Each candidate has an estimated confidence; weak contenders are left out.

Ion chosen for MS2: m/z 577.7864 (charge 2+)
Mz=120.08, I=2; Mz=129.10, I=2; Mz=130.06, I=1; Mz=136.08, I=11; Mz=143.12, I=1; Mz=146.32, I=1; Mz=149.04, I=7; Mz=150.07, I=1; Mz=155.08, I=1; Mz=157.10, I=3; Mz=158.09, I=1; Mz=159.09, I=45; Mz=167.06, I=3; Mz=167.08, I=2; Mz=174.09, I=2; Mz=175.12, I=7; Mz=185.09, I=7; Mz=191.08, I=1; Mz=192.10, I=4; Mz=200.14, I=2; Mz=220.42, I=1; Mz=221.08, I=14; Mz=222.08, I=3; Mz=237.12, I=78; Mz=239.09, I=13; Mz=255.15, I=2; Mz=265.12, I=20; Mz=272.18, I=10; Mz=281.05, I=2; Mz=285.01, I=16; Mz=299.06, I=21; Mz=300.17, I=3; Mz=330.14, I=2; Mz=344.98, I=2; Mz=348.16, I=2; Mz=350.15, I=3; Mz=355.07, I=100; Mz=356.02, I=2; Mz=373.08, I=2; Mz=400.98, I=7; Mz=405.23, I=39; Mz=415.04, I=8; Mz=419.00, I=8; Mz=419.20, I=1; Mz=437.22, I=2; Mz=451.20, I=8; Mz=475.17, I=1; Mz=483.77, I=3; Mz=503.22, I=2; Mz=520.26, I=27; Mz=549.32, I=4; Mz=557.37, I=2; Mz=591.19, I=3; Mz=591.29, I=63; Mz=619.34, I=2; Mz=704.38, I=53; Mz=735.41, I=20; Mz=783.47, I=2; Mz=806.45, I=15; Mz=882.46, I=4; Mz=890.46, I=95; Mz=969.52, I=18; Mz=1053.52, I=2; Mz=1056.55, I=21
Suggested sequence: TYWLAN(+0.98)MVR
Estimated probability: 99%
Calculated mass: 1153.5590 Da
Precursor error: -0.7 ppm
Bond coverage: 7 of 8
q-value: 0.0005
Peak annotations:
Imm-Y	136.08
y1-NH3	158.09
Imm-W	159.09
y1	175.12
a2	237.12
b2	265.12
int(WL-CO)	272.18
int(WL)	300.17
int(YW)	350.15
y3	405.23
y7-NH3^2	437.22
b3	451.20
y4-NH3	503.22
y4	520.26
y5	591.29
y6	704.38
y7	890.46
y8	1053.52

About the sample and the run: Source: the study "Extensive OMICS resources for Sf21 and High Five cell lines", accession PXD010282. Organisms in this study: Spodoptera frugiperda and Trichoplusia ni. The proteins had been digested by trypsin. Multiply charged fragments may be listed at their singly charged m/z, since the data were charge-deconvoluted.